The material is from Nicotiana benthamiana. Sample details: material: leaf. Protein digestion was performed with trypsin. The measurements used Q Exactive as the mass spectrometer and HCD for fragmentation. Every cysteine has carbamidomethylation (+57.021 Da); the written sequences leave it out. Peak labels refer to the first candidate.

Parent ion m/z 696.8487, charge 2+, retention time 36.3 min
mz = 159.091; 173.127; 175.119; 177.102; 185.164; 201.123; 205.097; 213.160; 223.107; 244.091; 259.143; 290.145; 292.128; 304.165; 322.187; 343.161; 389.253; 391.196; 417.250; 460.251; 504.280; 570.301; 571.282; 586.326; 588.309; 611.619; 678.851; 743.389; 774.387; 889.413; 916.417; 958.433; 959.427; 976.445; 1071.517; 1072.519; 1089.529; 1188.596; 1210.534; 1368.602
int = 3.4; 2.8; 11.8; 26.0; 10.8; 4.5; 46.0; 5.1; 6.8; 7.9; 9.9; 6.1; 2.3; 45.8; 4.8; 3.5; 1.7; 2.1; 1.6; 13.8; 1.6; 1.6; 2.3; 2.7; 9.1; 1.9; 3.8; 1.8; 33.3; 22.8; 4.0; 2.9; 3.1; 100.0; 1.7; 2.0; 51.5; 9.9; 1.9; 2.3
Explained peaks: y1 (175.12); y2 (290.15); y4 (460.25); y5 (588.31); y6 (774.39); y7 (889.41); y8 (976.45); y9 (1089.53); y10 (1188.60); b2 (205.10); b3 (304.17); b4 (417.25); b5 (504.28); y5-18 (570.30); y5-17 (571.28); y8-18 (958.43); y8-17 (959.43); y9-18 (1071.52); b8-17 (916.42); a2 (177.10); a4 (389.25); int IS-28 (173.13); int VI-28 (185.16); int IS (201.12); int VI (213.16); Imm-W (159.09); y9-18 isotope (1072.52)
Possible identities:
1. GFVISDWQGIDR (0.50)
2. GFVISDWQGLDR (0.50)
I/L variants: identical fragment masses.
Probably mixed in: GDAVLSYEDPSAAHSAGGFFNNHDFR, 4+, precursor 696.06. Ions: b3 (244.09); y2 (322.19); b4 (343.16); y10 (1210.53); y12 (1368.60)